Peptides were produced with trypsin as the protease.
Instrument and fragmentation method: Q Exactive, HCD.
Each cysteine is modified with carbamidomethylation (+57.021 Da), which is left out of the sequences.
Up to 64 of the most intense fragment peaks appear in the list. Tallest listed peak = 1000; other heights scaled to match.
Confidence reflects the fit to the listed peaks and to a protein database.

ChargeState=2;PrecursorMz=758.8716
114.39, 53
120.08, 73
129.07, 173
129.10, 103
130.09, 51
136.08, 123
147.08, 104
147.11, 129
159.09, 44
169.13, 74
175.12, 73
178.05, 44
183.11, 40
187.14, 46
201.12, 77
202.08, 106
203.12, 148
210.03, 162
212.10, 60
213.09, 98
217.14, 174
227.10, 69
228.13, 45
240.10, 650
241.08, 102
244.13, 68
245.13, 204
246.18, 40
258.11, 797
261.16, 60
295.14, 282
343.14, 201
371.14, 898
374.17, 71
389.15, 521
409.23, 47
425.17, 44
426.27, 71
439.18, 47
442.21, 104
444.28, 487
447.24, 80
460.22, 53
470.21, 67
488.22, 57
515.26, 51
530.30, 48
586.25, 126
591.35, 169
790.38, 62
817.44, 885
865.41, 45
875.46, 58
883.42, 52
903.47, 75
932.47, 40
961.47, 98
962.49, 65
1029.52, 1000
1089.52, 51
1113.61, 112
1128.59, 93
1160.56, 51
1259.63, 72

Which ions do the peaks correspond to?
147.11 [y1]; 246.18 [y2]; 444.28 [y4]; 591.35 [y5]; 817.44 [y7]; 409.23 [y7^2]; 932.47 [y8]; 1029.52 [y9]; 515.26 [y9^2]; 1128.59 [y10]; 1259.63 [y11]; 258.11 [b2]; 389.15 [b3]; 488.22 [b4]; 129.10 [y1-18]; 130.09 [y1-17]; 426.27 [y4-18]; 240.10 [b2-18]; 241.08 [b2-17]; 371.14 [b3-18]; 470.21 [b4-18]; 460.22 [a4]; 183.11 [internal TV-18]; 201.12 [internal TV]; 213.09 [internal PD]; 227.10 [internal PE]; 374.17 [internal PEF]; 439.18 [internal PDPE]; 586.25 [internal PDPEF]; 120.08 [imm F]

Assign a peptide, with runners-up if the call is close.
1. EQMVPDPEFPTVK, probability 0.99